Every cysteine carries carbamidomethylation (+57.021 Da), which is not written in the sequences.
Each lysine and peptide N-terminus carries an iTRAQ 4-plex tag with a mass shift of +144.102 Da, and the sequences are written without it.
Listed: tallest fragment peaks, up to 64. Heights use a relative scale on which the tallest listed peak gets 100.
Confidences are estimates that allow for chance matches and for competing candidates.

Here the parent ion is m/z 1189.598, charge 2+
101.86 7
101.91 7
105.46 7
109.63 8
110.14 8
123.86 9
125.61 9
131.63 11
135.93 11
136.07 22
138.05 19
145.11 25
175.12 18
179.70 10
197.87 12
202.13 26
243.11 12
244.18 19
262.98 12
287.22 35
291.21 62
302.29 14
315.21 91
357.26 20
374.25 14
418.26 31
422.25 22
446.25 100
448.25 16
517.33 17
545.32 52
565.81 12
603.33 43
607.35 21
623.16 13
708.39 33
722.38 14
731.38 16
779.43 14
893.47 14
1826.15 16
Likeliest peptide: GLMVYANQVASDM[Oxidation]MVSVMK - low; or GLMVYANQVASDMM[Oxidation]VSVMK - low
These differ only in where the modification sits.
Assignments under the best match:
136.07: imm Y
145.11: cleaved tag
202.13: b1
243.11: internal NQ
287.22: a2
291.21: y1
315.21: b2
418.26: a3
422.25: y2
446.25: b3
517.33: a4
545.32: b4
708.39: b5
779.43: b6
893.47: b7

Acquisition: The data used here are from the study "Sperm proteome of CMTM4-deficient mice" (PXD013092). The biological source of the sample is Mus musculus. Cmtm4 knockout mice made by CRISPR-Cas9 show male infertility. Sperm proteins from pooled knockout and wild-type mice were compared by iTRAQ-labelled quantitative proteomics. The proteins were cleaved with trypsin. The peptides were measured on Q Exactive.